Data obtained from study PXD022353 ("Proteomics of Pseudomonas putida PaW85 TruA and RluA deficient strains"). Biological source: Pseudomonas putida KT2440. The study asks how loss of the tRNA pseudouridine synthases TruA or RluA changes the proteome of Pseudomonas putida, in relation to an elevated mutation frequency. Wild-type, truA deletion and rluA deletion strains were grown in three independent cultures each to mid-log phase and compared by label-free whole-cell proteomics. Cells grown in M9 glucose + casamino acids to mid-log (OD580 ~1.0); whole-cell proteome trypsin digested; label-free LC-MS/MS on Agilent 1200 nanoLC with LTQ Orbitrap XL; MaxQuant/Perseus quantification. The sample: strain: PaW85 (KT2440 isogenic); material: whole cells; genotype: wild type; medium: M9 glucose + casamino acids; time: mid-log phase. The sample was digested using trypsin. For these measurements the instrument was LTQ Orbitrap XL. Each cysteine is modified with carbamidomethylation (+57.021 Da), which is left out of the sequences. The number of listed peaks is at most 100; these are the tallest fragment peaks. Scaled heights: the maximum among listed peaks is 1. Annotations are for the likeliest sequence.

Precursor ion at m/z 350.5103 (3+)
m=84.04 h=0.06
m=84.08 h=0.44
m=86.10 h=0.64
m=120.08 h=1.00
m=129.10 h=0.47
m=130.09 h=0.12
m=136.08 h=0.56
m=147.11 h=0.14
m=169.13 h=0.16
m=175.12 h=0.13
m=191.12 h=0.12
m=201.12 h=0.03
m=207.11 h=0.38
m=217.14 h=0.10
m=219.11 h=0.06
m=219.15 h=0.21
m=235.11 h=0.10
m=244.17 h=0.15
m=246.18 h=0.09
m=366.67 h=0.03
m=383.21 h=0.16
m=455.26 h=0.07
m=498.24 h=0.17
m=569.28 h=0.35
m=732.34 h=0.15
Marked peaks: 175.12 = y1, 383.21 = y3, 498.24 = y4, 569.28 = y5, 732.34 = y6, 366.67 = y6^2, 219.15 = a2, 191.12 = internal FA-CO, 207.11 = internal AY-CO, 219.11 = internal FA, 235.11 = internal AY, 120.08 = imm(F), 136.08 = imm(Y)
Possible identities:
1) VFAYADAHR, confident, 99%
Modified residues: none | Chemical formula: C48H68N14O13 | Theoretical neutral mass: 1048.5090 Da | Mass error: +0.0 ppm | Bonds covered: 5 of 8 | Observed mass: 1048.509 Da